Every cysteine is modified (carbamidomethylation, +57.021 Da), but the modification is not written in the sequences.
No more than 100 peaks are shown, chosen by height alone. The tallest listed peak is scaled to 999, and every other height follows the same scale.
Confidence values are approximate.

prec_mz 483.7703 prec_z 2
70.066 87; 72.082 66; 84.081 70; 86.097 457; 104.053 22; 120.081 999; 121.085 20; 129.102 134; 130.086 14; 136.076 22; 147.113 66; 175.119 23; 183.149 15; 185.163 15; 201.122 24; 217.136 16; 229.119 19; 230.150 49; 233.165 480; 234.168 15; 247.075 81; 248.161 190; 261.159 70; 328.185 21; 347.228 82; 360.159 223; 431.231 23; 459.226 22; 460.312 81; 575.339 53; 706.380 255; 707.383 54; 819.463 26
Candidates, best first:
1. FLMDLVTK (prob. 99%)
Modified residues: none
Chemical formula: C45H75N9O12S
Monoisotopic mass: 965.5256 Da
Matched intensity: 95%
Bond coverage: 7 of 7
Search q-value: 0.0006
From protein: Eukaryotic translation initiation factor 3 subunit F (DPMN_113388, A0A9D4KHF3)
Species: Dreissena polymorpha
Neutral mass: 965.526 Da
Residues the ladder does not order: none
Ions assigned: 72.082 (immonium V), 84.081 (immonium K-NH3), 86.097 (immonium L/I), 104.053 (immonium M), 120.081 (immonium F), 121.085 (immonium F+i), 129.102 (y1-H2O), 130.086 (y1-NH3), 147.113 (y1), 201.122 (VT internal), 229.119 (DL internal), 230.150 (y2-H2O), 233.165 (a2), 234.168 (a2+i), 247.075 (MD internal), 248.161 (y2), 261.159 (b2), 328.185 (DLV internal), 347.228 (y3), 360.159 (LMD internal), 459.226 (MDLV internal), 460.312 (y4), 575.339 (y5), 706.380 (y6), 707.383 (y6+i), 819.463 (y7)

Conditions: The sample material stems from Dreissena polymorpha. Digestion of the proteins employed trypsin. Spectra from Q Exactive.